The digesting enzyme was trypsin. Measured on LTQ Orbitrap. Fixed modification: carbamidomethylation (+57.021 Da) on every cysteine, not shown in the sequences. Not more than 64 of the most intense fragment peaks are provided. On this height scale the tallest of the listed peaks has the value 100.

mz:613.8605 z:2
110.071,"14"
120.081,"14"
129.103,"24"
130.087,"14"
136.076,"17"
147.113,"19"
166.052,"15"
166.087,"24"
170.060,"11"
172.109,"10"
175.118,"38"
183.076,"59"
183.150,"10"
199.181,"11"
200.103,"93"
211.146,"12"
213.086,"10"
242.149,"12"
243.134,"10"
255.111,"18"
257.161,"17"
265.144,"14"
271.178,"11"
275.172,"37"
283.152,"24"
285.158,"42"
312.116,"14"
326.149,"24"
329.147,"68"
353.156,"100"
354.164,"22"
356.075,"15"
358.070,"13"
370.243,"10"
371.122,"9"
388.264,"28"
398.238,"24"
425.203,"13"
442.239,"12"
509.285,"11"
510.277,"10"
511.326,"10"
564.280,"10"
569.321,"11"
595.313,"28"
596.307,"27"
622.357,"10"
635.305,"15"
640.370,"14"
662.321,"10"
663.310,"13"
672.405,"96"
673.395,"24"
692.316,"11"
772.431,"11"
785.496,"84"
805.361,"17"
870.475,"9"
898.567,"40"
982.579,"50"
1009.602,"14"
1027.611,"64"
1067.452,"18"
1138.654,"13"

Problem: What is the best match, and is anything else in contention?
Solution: AQELIGNIIQK 99%

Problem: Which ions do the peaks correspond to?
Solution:
m/z 129.103: y1-H2O
m/z 130.087: y1-NH3
m/z 147.113: y1
m/z 172.109: a2
m/z 183.076: b2-NH3
m/z 200.103: b2
m/z 242.149: internal IQ
m/z 243.134: internal EL
m/z 257.161: y2-H2O
m/z 275.172: y2
m/z 285.158: internal IGN
m/z 312.116: b3-NH3
m/z 329.147: b3
m/z 370.243: y3-H2O
m/z 398.238: internal LIGN
m/z 425.203: b4-NH3
m/z 595.313: b6-NH3
m/z 672.405: y6
m/z 785.496: y7
m/z 898.567: y8
m/z 1009.602: y9-H2O
m/z 1027.611: y9
m/z 1138.654: y10-NH3

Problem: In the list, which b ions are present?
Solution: b2 and b3.

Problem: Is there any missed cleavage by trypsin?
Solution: None present.